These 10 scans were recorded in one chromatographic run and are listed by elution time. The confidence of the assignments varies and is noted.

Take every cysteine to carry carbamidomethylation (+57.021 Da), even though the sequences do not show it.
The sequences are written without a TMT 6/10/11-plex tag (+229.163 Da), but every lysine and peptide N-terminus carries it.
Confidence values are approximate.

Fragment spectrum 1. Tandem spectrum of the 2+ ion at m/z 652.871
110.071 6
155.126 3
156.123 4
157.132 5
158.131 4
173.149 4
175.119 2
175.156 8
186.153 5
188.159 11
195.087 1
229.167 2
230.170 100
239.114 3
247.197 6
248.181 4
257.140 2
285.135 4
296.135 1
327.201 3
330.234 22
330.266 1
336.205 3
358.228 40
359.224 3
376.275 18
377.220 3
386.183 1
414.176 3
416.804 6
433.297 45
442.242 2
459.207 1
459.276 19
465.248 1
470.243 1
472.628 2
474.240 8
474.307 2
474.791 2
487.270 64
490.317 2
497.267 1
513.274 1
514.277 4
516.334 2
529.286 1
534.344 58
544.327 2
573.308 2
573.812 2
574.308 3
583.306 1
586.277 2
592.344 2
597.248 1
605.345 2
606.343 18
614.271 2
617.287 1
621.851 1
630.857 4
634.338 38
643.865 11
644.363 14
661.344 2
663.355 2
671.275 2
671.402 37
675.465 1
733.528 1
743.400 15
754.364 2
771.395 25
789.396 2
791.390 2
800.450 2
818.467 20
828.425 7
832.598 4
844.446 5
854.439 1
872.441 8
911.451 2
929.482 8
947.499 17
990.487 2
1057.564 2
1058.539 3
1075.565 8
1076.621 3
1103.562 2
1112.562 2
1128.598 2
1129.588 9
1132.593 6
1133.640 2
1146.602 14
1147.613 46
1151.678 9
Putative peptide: QFEHGTK
Estimated confidence: fair, 75%
Peak labels:
230.170 → intact tag
534.344 → y3
358.228 → b1
634.338 → b3
671.402 → y4
771.395 → b4
330.234 → a1
376.275 → y1
606.343 → a3
743.400 → a4
644.363 → precursor-NH3^2
643.865 → precursor-H2O^2
828.425 → b5
110.071 → immonium H
414.176 → int(FEH)
327.201 → y4-H2O^2
336.205 → y4^2
516.334 → y3-H2O
754.364 → b4-NH3
911.451 → b6-H2O
800.450 → y5
296.135 → int(HGT)

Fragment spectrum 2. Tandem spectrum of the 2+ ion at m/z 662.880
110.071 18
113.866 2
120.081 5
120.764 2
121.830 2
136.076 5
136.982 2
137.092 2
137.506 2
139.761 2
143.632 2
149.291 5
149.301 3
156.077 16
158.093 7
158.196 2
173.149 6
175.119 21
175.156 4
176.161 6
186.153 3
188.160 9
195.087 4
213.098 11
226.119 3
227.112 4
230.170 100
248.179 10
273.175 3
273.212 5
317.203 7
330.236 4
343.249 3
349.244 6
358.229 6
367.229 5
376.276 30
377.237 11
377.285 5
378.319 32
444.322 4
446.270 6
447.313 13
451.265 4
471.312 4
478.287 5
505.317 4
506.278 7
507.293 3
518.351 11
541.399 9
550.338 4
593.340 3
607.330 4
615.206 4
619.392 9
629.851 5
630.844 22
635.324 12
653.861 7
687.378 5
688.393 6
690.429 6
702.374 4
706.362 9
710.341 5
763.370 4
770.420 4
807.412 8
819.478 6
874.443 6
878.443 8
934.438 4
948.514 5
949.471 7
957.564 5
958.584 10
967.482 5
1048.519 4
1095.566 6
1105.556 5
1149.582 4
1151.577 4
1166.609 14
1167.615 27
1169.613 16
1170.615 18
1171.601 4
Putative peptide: FEEATAAK
Estimated confidence: firm, 99%
Taxon: Mus musculus
Order not fixed by the main ion series: none
Peak labels:
230.170 → intact tag
376.276 → y1
447.313 → y2
635.324 → b3
518.351 → y3
377.237 → b1
706.362 → b4
619.392 → y4
807.412 → b5
878.443 → b6
506.278 → b2
653.861 → precursor-H2O^2
949.471 → b7
349.244 → a1
690.429 → y5
819.478 → y6
120.081 → immonium F
948.514 → y7
478.287 → a2
607.330 → a3

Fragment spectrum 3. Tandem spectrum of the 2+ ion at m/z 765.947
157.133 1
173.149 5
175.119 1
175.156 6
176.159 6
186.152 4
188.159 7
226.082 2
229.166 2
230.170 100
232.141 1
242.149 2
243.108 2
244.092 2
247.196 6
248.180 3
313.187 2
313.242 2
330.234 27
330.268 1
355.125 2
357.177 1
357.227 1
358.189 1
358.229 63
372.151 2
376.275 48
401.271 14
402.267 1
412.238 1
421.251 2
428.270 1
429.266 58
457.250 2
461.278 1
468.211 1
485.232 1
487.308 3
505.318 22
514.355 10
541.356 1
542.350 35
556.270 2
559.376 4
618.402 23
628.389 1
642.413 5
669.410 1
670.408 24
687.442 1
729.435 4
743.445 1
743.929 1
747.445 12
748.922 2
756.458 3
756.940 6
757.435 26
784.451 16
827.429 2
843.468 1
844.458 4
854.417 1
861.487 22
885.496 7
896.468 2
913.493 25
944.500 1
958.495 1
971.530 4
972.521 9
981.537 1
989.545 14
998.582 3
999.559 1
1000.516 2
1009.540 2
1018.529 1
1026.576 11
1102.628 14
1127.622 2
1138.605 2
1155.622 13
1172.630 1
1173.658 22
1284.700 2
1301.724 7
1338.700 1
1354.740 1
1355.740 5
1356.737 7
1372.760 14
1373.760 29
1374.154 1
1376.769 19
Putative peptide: QALQNELEK
Estimated confidence: firm, 99%
Order not fixed by the main ion series: none
Peak labels:
230.170 → intact tag
358.229 → b1
429.266 → b2
376.275 → y1
542.350 → b3
330.234 → a1
757.435 → precursor-NH3^2
913.493 → b6
670.408 → b4
618.402 → y3
861.487 → y5
505.318 → y2
1173.658 → y8
784.451 → b5
989.545 → y6
1102.628 → y7
401.271 → a2
1155.622 → b8
747.445 → y4
1026.576 → b7
514.355 → a3
972.521 → y6-NH3
885.496 → a6
756.940 → precursor-H2O^2
642.413 → a4
729.435 → y4-H2O
971.530 → y6-H2O
844.458 → y5-NH3
487.308 → y2-H2O
756.458 → a5
998.582 → a7
244.092 → int(NE)
1127.622 → a8
372.151 → int(QNE)
313.187 → int(ALQ)
896.468 → b6-NH3
242.149 → int(LQ)
243.108 → int(QN)
226.082 → int(NE-H2O)
357.177 → int(NEL)
485.232 → int(LQNE)
412.238 → b2-NH3

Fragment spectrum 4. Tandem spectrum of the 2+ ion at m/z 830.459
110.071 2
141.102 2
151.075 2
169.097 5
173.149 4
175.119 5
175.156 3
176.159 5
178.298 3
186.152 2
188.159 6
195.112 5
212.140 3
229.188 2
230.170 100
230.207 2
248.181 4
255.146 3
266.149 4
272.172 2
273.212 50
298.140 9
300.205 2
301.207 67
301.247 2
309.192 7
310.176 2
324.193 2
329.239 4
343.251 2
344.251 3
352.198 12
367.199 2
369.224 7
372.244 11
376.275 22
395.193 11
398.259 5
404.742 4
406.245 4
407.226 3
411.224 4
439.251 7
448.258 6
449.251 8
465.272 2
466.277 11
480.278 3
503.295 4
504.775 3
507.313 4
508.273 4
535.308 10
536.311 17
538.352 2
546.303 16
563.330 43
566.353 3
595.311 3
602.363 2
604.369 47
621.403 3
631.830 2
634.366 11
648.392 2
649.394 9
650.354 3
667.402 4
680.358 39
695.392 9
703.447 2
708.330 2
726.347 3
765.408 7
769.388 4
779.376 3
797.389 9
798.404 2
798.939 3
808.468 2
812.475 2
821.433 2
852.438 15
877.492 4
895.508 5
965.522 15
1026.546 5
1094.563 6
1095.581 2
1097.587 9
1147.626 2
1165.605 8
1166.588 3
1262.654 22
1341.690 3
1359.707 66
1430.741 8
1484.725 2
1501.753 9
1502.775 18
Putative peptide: APPAELSMAPPPPR
Estimated confidence: firm, 99%
Order not fixed by the main ion series: none
Peak labels:
230.170 → intact tag
301.207 → b1
1359.707 → y13
273.212 → a1
563.330 → y5
680.358 → y13^2
1262.654 → y12
546.303 → y5-NH3
965.522 → y9
852.438 → y8
352.198 → y3-NH3
395.193 → int(PPAE)
466.277 → y4
634.366 → y6
1097.587 → b9
298.140 → int(PAE)
695.392 → b5
449.251 → y4-NH3
1165.605 → y11
369.224 → y3
765.408 → y7
1094.563 → y10
398.259 → b2
895.508 → b7
195.112 → int(PP)
169.097 → int(PA)
175.119 → y1
1026.546 → b8
411.224 → int(PAEL)
877.492 → b7-H2O
266.149 → int(PPA)
508.273 → int(PPAEL)
255.146 → y2-NH3
1341.690 → y13-H2O
595.311 → int(PPAELS)
566.353 → b4
272.172 → y2
141.102 → int(PA-CO)
808.468 → b6
631.830 → y12^2
538.352 → a4

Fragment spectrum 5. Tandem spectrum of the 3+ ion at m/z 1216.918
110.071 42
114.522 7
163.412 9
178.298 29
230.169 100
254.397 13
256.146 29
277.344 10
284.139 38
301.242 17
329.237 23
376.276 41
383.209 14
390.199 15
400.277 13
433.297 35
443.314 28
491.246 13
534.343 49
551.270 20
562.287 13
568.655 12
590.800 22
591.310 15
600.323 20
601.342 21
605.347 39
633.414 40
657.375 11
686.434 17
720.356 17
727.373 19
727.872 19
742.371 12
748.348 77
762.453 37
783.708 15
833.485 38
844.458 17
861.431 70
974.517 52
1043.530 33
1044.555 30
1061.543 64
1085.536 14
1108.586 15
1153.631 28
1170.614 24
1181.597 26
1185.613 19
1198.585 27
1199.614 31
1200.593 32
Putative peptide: CTAGEILSHPWVSDDASQENNM(ox)QAEVTGK
Estimated confidence: firm, 99%
Taxon: Mus musculus
Order not fixed by the main ion series: G4-E5, P10-N21, M22-Q23
Peak labels:
230.169 → intact tag
748.348 → b5
861.431 → b6
1061.543 → b8
974.517 → b7
534.343 → y3
110.071 → immonium H
376.276 → y1
633.414 → y4
284.139 → int(PW)
833.485 → y6
762.453 → y5
433.297 → y2
1043.530 → b8-H2O
256.146 → int(PW-CO)
1198.585 → b9
1170.614 → a9
590.800 → b9-H2O^2
720.356 → a5
1108.586 → y8
390.199 → b1
383.209 → int(PWV)
562.287 → b3
491.246 → b2

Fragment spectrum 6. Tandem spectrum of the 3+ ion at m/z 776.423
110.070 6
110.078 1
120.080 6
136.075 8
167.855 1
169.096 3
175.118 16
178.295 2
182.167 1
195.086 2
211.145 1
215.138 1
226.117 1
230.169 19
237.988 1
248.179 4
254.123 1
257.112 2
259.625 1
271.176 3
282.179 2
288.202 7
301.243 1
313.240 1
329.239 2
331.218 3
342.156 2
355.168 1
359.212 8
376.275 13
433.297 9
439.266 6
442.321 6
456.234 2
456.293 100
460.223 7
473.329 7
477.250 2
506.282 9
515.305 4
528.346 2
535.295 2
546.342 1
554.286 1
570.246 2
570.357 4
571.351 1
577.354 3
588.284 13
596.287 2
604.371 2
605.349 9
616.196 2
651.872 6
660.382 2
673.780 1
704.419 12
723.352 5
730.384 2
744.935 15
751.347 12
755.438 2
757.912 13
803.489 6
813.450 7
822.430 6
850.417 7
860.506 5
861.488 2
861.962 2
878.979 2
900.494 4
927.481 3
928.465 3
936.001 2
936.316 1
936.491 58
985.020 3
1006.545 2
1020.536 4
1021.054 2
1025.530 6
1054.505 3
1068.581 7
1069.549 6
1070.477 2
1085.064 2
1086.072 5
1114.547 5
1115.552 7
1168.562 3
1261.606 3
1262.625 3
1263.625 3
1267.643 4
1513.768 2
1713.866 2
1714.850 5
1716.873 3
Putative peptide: EFVVVGATNRPDELDPALR
Estimated confidence: firm, 99%
Taxon: Mus musculus
Order not fixed by the main ion series: A7-R10
Peak labels:
456.293 → y4
936.491 → b15^2
230.169 → intact tag
175.118 → y1
757.912 → b12^2
704.419 → b4
605.349 → b3
506.282 → b2
359.212 → b1
813.450 → y7
288.202 → y2
120.080 → immonium F
803.489 → b5
439.266 → y4-NH3
651.872 → b10^2
822.430 → b13^2
1025.530 → y9
860.506 → b6
1020.536 → b17^2
927.481 → b15-H2O^2
271.176 → y2-NH3
331.218 → a1
169.096 → int(PA)
577.354 → a3
928.465 → y8
985.020 → b16^2
861.962 → y16^2
456.234 → y8-NH3^2
878.979 → b14^2
282.179 → int(PAL)
554.286 → y5-NH3

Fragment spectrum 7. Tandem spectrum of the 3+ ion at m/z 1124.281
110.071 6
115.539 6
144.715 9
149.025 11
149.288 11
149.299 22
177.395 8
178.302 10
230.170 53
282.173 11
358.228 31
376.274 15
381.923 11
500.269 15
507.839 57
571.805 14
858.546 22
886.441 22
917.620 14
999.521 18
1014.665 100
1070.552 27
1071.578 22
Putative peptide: QPSAESGLAAETSAVSQDLEGVPPSKK
Estimated confidence: good, 90%
Taxon: Mus musculus
Order not fixed by the main ion series: P2-G7, A10-V22, P24-K26
Peak labels:
1014.665 → y5
507.839 → y5^2
230.170 → intact tag
358.228 → b1
1070.552 → b9
886.441 → b7
999.521 → b8
376.274 → y1
917.620 → y4

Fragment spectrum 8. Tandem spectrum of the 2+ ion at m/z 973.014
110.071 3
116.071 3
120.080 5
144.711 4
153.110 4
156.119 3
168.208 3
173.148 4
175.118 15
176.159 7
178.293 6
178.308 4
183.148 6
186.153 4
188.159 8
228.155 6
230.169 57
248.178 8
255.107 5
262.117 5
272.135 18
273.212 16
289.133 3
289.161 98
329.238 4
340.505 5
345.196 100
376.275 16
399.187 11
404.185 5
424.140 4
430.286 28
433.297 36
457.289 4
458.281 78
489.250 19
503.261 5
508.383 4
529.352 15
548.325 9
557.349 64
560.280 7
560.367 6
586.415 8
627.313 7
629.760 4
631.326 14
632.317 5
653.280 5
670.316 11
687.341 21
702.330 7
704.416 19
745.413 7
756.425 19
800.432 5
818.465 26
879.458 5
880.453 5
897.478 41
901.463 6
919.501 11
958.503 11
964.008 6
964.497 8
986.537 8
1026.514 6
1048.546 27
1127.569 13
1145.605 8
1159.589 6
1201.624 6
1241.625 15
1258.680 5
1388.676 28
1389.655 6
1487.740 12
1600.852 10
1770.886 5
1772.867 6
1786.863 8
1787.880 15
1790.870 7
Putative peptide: DLVFNTEPLPSVDNR
Estimated confidence: firm, 99%
Taxon: Mus musculus
Order not fixed by the main ion series: P10-S11
Peak labels:
345.196 → b1
289.161 → y2
458.281 → b2
557.349 → b3
230.169 → intact tag
897.478 → y8
1388.676 → y12
430.286 → a2
1048.546 → b7
818.465 → b5
687.341 → y6
704.416 → b4
272.135 → y2-NH3
175.118 → y1
1241.625 → y11
529.352 → a3
1127.569 → y10
1487.740 → y13
919.501 → b6
399.187 → int(PSVD)
670.316 → y6-NH3
1600.852 → y14
1145.605 → b8
964.497 → precursor-NH3^2
964.008 → precursor-H2O^2
1026.514 → y9
404.185 → y3
503.261 → y4
800.432 → y7
1770.886 → b14
1258.680 → b9
880.453 → y8-NH3
262.117 → int(FN)
120.080 → immonium F
879.458 → y8-H2O

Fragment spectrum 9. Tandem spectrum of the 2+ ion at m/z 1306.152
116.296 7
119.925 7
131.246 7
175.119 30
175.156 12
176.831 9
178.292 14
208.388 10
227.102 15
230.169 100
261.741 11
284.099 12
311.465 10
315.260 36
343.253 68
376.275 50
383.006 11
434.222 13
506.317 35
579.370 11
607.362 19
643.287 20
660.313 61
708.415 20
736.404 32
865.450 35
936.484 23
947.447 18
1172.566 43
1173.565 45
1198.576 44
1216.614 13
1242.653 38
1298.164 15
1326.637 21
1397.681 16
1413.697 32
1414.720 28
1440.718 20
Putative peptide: LYTEEAFDQLPQSTVPEMQR
Estimated confidence: firm, 99%
Taxon: Mus musculus
Order not fixed by the main ion series: F7-D8, P11-Q12, S13-V15, P16-E17, M18-Q19
Peak labels:
230.169 → intact tag
343.253 → b1
660.313 → y5
1173.565 → y10 isotope
1198.576 → b8
1172.566 → y10
315.260 → a1
506.317 → b2
865.450 → b5
736.404 → b4
1413.697 → y12
175.119 → y1
936.484 → b6
1326.637 → b9
643.287 → y5-NH3
708.415 → a4
607.362 → b3
947.447 → y8
227.102 → int(PE)
434.222 → y3
579.370 → a3

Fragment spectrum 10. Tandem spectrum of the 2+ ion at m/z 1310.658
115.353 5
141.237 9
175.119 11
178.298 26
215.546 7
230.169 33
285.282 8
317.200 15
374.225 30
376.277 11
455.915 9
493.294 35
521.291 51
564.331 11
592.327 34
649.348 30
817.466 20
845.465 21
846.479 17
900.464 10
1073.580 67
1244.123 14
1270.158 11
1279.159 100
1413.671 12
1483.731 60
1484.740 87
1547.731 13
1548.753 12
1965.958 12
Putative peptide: SGFAGPVIDPENEELM(ox)LNISSR
Estimated confidence: good, 90%
Taxon: Mus musculus
Order not fixed by the main ion series: P6-V7, I8-D9, P10-S21
Peak labels:
1484.740 → y13-CH4SO isotope
1073.580 → b9
1483.731 → y13-CH4SO
521.291 → b3
493.294 → a3
592.327 → b4
230.169 → intact tag
649.348 → b5
374.225 → b2
845.465 → b7
317.200 → b1
1547.731 → y13
564.331 → a4
175.119 → y1

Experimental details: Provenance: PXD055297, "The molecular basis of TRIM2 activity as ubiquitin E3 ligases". Species in the dataset: Homo sapiens and Mus musculus. Digest: trypsin. Tandem mass spectra were obtained by HCD.